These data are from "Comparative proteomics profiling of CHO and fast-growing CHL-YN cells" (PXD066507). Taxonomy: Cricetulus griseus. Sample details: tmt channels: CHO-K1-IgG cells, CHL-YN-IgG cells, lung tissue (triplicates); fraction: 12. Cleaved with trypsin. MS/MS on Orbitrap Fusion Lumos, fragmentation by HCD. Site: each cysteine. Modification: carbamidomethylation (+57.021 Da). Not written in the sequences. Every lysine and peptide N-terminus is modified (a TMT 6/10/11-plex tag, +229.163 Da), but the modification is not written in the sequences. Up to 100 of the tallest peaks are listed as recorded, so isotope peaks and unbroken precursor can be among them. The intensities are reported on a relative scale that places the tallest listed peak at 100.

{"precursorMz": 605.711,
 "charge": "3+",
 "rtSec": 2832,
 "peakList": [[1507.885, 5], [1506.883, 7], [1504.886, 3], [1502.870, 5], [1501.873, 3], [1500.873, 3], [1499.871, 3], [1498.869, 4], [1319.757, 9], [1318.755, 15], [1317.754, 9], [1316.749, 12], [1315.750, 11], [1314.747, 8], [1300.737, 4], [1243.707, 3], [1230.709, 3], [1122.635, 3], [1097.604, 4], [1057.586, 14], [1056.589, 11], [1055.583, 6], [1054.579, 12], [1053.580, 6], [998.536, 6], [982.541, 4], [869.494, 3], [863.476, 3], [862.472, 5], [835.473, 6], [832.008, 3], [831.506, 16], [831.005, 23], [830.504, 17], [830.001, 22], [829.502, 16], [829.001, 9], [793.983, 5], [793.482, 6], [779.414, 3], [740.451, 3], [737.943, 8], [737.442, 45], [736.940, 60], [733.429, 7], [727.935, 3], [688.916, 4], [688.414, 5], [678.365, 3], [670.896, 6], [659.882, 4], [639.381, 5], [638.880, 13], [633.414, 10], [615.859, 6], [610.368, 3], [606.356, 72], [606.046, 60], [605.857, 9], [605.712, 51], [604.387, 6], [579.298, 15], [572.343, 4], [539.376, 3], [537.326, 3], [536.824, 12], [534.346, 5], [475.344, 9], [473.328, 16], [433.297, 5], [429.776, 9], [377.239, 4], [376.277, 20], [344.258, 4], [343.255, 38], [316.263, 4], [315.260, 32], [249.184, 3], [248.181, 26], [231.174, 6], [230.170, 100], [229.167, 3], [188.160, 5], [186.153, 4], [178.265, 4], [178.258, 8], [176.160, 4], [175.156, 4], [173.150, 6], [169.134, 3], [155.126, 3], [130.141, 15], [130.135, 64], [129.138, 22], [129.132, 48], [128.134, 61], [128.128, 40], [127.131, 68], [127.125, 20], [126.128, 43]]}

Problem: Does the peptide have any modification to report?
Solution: No, none to report.

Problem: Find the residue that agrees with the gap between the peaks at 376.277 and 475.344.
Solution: The residue mass of valine (V) is 99.068, which matches the gap of 99.067.

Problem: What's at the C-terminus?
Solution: K, lysine.

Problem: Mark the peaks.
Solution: 376.28 (y1+), 475.34 (y2+), 733.43 (y4+), 862.47 (y5+), 610.37 (y6++), 638.88 (y7++), 688.41 (y8++), 736.94 (y9++), 343.26 (b1+), 539.38 (b3+), 670.90 (b8++), 727.94 (y9-H2O++), 315.26 (a1+), 605.71 (precursor+++), 740.45 (int. PVGKE), 869.49 (int. PVGKEE), 230.17 (cleaved tag), 126.13 (reporter ion), 127.13 (reporter ion), 127.13 (reporter ion), 128.13 (reporter ion), 128.13 (reporter ion), 129.13 (reporter ion), 129.14 (reporter ion), 130.14 (reporter ion), 130.14 (reporter ion), 231.17 (cleaved tag isotope), 316.26 (a1+ isotope), 344.26 (b1+ isotope), 606.05 (precursor+++ isotope), 639.38 (y7++ isotope), 688.92 (y8++ isotope), 737.44 (y9++ isotope), 737.94 (y9++ 2nd isotope), 863.48 (y5+ isotope)

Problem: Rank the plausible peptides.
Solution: LPVGKEEEVK (99%)

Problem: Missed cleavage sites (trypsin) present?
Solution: 1 missed: after K5.

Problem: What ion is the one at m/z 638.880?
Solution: Peak m/z 638.880 -> y7++: the last 7 residues (GKEEEVK), charge 2+.

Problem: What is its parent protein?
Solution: Gamma-glutamylcyclotransferase (Chac2, G3HFL4), residues 67 to 76.

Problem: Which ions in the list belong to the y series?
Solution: y1, y2, y4, y5, y6, y7, y8 and y9.